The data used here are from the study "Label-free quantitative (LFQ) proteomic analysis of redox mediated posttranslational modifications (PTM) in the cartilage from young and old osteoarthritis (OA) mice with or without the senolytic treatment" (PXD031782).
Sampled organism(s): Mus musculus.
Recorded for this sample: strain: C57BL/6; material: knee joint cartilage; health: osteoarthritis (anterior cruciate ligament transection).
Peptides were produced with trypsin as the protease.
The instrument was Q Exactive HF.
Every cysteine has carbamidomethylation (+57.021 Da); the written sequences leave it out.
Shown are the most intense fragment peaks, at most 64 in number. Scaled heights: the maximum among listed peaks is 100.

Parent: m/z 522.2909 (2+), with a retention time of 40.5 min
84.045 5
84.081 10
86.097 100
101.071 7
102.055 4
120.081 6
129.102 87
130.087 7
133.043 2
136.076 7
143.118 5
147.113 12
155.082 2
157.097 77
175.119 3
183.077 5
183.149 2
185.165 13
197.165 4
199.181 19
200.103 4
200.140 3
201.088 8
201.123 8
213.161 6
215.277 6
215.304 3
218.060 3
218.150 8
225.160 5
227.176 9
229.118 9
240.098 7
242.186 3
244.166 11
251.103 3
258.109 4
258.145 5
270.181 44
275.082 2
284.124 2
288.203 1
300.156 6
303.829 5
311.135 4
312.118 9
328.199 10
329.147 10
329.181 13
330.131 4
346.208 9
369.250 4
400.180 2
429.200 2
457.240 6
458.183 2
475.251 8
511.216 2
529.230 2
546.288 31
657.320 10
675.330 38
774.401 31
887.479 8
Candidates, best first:
1) [Carbamyl]-LLVEAEQAK	90%
PTMs: carbamylation on the N-terminus; Chemical formula: C45H78N12O16; Calculated mass: 1042.5659 Da; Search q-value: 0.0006; Protein: Hyaluronan and proteoglycan link protein 1 (Hapln1, Q9QUP5); Organism: Mus musculus; Measured neutral mass: 1042.567 Da; Residues whose order the peaks leave open: none
Interpreted peaks: imm L/I (86.097); a(1) (129.102); b(1) (157.097); b(2) (270.181); y(6) (675.330); y(5) (546.288); y(7) (774.401); y(3)-NH3 (329.181); LV-CO internal (185.165); y(1) (147.113); y(3)-H2O (328.199); AEQ internal (329.147); imm K-NH3 (84.081); y(6)-H2O (657.320); y(3) (346.208); EAE-H2O internal (312.118); VE internal (229.118); y(4) (475.251); y(2) (218.150); EA internal (201.088); y(2)-NH3 (201.123); y(8) (887.479); imm Q (101.071); y(1)-NH3 (130.087); EQ-H2O internal (240.098); LV internal (213.161); VEA internal (300.156); y(4)-H2O (457.240); imm E-H2O (84.045); EA-H2O internal (183.077); EQ internal (258.109); imm E (102.055); AEQ-H2O internal (311.135); EAE internal (330.131); b(3) (369.250); QA internal (200.103); y(2)-H2O (200.140); a(2) (242.186); VEAE internal (429.200); AEQA internal (400.180)